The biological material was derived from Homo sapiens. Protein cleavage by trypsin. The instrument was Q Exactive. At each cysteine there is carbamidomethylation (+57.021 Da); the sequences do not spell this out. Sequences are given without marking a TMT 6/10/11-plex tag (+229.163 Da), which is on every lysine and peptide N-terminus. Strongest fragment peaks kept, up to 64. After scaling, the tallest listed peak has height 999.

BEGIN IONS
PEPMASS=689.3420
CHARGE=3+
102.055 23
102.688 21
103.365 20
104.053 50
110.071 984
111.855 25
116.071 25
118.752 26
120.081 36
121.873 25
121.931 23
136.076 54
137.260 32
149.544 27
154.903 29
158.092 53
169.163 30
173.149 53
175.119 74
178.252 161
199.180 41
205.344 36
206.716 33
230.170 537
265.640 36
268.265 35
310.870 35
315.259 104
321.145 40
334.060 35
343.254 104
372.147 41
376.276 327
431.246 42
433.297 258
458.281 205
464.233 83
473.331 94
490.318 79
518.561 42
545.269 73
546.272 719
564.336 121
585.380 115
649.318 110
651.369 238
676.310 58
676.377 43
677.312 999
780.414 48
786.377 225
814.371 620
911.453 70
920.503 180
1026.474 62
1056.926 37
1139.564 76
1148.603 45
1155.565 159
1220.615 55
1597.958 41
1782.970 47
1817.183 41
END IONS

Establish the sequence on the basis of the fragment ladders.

Neutral mass 2065.004 Da (precursor m/z 689.3420, 3+).

y ladder, read from the C-terminal end, beginning with water plus a proton (19.018):
y1 376.276: +357.258 = K(+229.16)
y2 433.297: +57.021 = G
y3 564.336: +131.039 = M
y4 651.369: +87.033 = S
y5 780.414: +129.045 = E
y6 911.453: +131.039 = M
y7 1026.474: +115.021 = D
y8 1139.564: +113.090 = L/I
Step from the last y ion to MH+: 926.45 = an unread stretch

Take a proton (1.007) as the start and read the b series from the N-terminus:
b2 431.246: +430.239 = possibly N + S, after taking off the terminal +229.16 (order not shown)
b3 546.272: +115.026 = D
b4 677.312: +131.040 = M
b5 814.371: +137.059 = H
b(n) 1155.565: +341.194 = an unread stretch

Joining the ladders at b 814.371 and y 1139.564: 113.08 = L/I

That gives (430.239 Da)DMHLLDMESMGK; these steps do not settle the rest. Any L could be I.

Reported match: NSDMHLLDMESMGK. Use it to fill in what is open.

430.239: [TMT6plex]-NS, 430.238 by calculation
Whole peptide: calculated 2065.005 Da, measured 2065.004.

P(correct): 0.99
Assignments: y1+ at 376.276 | y2+ at 433.297 | y3+ at 564.336 | y4+ at 651.369 | y5+ at 780.414 | y6+ at 911.453 | y7+ at 1026.474 | y8+ at 1139.564 | b2+ at 431.246 | b3+ at 546.272 | b4+ at 677.312 | b5+ at 814.371 | b6++ at 464.233 | b8+ at 1155.565 | a4+ at 649.318 | a5+ at 786.377 | E immonium at 102.055 | M immonium at 104.053 | H immonium at 110.071 | whole tag at 230.170